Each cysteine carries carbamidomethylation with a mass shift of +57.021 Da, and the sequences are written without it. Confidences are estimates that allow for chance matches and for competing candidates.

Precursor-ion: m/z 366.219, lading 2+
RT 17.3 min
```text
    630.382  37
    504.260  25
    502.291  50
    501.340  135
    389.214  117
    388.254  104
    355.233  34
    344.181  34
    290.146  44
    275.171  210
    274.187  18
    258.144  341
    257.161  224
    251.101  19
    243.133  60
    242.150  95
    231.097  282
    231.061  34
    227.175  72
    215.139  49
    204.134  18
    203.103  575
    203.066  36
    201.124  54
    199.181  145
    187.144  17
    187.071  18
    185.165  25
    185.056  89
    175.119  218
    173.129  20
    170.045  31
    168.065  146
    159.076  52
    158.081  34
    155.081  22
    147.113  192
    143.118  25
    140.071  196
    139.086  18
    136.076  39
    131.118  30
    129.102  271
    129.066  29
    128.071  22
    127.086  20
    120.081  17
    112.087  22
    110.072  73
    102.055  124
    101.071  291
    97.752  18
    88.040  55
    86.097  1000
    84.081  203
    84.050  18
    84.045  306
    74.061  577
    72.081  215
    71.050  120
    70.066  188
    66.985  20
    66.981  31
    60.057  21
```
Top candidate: TELALGK
Match probability: 0.60
Could also be: none of these (prob. 0.40)
Precursor neutral mass: 730.423 Da
Matched peaks:
```text
    630.382  37 <y6>
    504.260  25 <n/a>
    502.291  50 <n/a>
    501.340  135 <y5>
    389.214  117 <n/a>
    388.254  104 <y4>
    355.233  34 <int. LALG>
    344.181  34 <b3>
    290.146  44 <n/a>
    275.171  210 <n/a>
    274.187  18 <n/a>
    258.144  341 <n/a>
    257.161  224 <n/a>
    251.101  19 <n/a>
    243.133  60 <n/a>
    242.150  95 <int. ALG>
    231.097  282 <b2>
    231.061  34 <n/a>
    227.175  72 <n/a>
    215.139  49 <n/a>
    204.134  18 <y2>
    203.103  575 <a2>
    203.066  36 <n/a>
    201.124  54 <n/a>
    199.181  145 <n/a>
    187.144  17 <n/a>
    187.071  18 <n/a>
    185.165  25 <n/a>
    185.056  89 <n/a>
    175.119  218 <n/a>
    173.129  20 <n/a>
    170.045  31 <n/a>
    168.065  146 <n/a>
    159.076  52 <n/a>
    158.081  34 <n/a>
    155.081  22 <n/a>
    147.113  192 <y1>
    143.118  25 <n/a>
    140.071  196 <n/a>
    139.086  18 <n/a>
    136.076  39 <n/a>
    131.118  30 <n/a>
    129.102  271 <y1-H2O>
    129.066  29 <n/a>
    128.071  22 <n/a>
    127.086  20 <n/a>
    120.081  17 <n/a>
    112.087  22 <n/a>
    110.072  73 <n/a>
    102.055  124 <immonium E>
    101.071  291 <n/a>
    97.752  18 <n/a>
    88.040  55 <n/a>
    86.097  1000 <immonium L/I>
    84.081  203 <immonium K-NH3>
    84.050  18 <n/a>
    84.045  306 <immonium E-H2O>
    74.061  577 <a1>
    72.081  215 <n/a>
    71.050  120 <n/a>
    70.066  188 <n/a>
    66.985  20 <n/a>
    66.981  31 <n/a>
    60.057  21 <n/a>
```

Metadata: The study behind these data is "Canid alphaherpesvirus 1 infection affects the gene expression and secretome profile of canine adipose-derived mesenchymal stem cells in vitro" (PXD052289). Sampled organism(s): Canis lupus familiaris. Conditioned DMEM low glucose collected 48 h after infection (MOI 0.5) or mock; DTT/iodoacetamide, TCA/deoxycholate precipitation, trypsin digestion; EASY-nLC 1200 2 h gradient, Q Exactive Plus DDA top12; spectral counting. Conditions of this sample: material: secretome (conditioned medium) of adipose-derived mesenchymal stem cells; medium: DMEM low glucose. Cleaved with trypsin. The instrument in this experiment was Q Exactive Plus.